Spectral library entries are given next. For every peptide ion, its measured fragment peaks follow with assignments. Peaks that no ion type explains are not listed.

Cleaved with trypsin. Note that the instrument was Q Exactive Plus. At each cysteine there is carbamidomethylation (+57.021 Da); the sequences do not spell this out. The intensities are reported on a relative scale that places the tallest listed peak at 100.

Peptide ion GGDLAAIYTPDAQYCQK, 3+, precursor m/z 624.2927
129.102;24 y1-H2O
130.086;6 y1-NH3
136.075;79 imm. Y
147.112;17 y1
157.133;20 int. LA-CO
185.128;25 int. LA
213.086;35 int. PD
230.076;45 b3
237.123;30 int. YT-CO
256.166;27 int. LAA
258.145;13 y2-NH3
265.117;24 int. YT
275.170;8 y2
284.123;8 int. PDA
315.166;23 a4
343.160;9 b4
386.202;14 a5
396.185;8 b5-H2O
412.183;8 int. PDAQ
414.197;20 b5
435.203;33 y3
457.238;8 a6
485.234;35 b6
505.222;31 y8^2
709.301;8 y5-NH3
726.325;19 y5
797.356;54 y6
912.383;45 y7
1009.438;100 y8
1110.482;8 y9
1273.550;7 y10
Confidence: very strong

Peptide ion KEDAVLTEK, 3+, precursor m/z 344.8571
72.081;61 imm. V
84.081;46 imm. K-NH3
86.097;100 imm. L/I
102.056;2 imm. E
129.102;18 y1-H2O
130.086;10 y1-NH3
147.113;29 y1
230.151;2 a2
240.133;11 b2-H2O
258.144;19 b2
276.155;8 y2
286.139;2 int. DAV
355.162;2 b3-H2O
373.171;7 b3
377.202;25 y3
416.212;3 a4
426.198;6 b4-H2O
444.208;24 b4
472.273;9 y4-H2O
490.285;22 y4
515.281;3 a5
543.276;8 b5
Confidence: very strong

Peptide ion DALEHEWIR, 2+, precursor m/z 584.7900
84.045;9 imm. E-H2O
86.097;100 imm. L/I
102.055;5 imm. E
110.071;31 imm. H
159.076;6 a2
175.118;22 y1
187.070;14 b2
300.152;5 b3
370.695;5 y5^2
474.281;6 y3
491.752;5 y7^2
603.318;17 y4
740.384;35 y5
869.425;28 y6
Confidence: very strong

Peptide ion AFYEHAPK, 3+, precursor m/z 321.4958
70.066;23 imm. P
74.061;4 y1^2
84.045;5 imm. E-H2O
84.081;32 imm. K-NH3
102.055;4 imm. E
110.071;54 imm. H
120.081;100 imm. F
129.102;27 y1-H2O
130.086;14 y1-NH3
136.075;55 imm. Y
147.112;19 y1
191.118;21 a2
209.103;17 int. HA
226.153;5 y2-H2O
244.165;20 y2
249.097;8 int. EH-H2O
265.118;10 int. YE-CO
267.108;3 int. EH
293.110;3 int. YE
315.202;4 y3
338.145;12 int. EHA
372.687;3 y6^2
430.170;11 int. YEH
452.261;10 y4
501.209;3 int. YEHA
581.300;10 y5
Confidence: very strong

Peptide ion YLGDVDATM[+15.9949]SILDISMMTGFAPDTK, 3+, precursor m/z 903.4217
201.123;11 int. SI
213.086;6 int. PD
229.118;7 int. LD
230.149;6 y2-H2O
233.094;3 int. MT
248.160;48 y2
249.159;25 a2
277.153;12 b2
286.139;6 int. LGD
314.131;8 int. PDT
363.186;8 y3
377.180;5 int. TGFA
429.233;5 int. SILD
442.228;12 y4-H2O
449.201;10 b4
460.239;100 y4
531.276;29 y5
548.270;8 b5
678.344;13 y6
734.332;7 b7
735.365;44 y7
817.369;5 b8-H2O
836.412;39 y8
967.449;29 y9
982.420;7 b9
1051.442;17 b10-H2O
1069.449;12 b10
1098.491;14 y10
1164.528;12 b11-H2O
1182.530;12 b11
1185.526;23 y11
1295.617;5 b12
1298.605;5 y12
1410.643;20 b13
1413.634;8 y13
1526.725;5 y14
1592.751;5 b15-H2O
Confidence: very strong

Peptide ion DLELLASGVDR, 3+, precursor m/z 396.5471
86.097;100 imm. L/I
112.087;4 imm. R-NH3
117.066;7 int. SG-CO
129.102;11 int. GV-CO
145.060;8 int. SG
157.097;3 int. GV
158.092;10 y1-NH3
175.119;54 y1
201.123;99 a2
215.138;28 int. LE-CO
225.123;3 int. LE-H2O
229.118;54 b2
243.134;22 int. LE
273.119;20 y2-NH3
290.145;26 y2
338.208;4 int. LEL-H2O
356.216;3 int. LEL
358.160;66 b3
389.211;19 y3
446.235;54 y4
471.243;26 b4
515.256;8 y5-H2O
533.267;77 y5
586.294;29 y6-H2O
604.304;39 y6
699.375;10 y7-H2O
717.387;9 y7
Confidence: very strong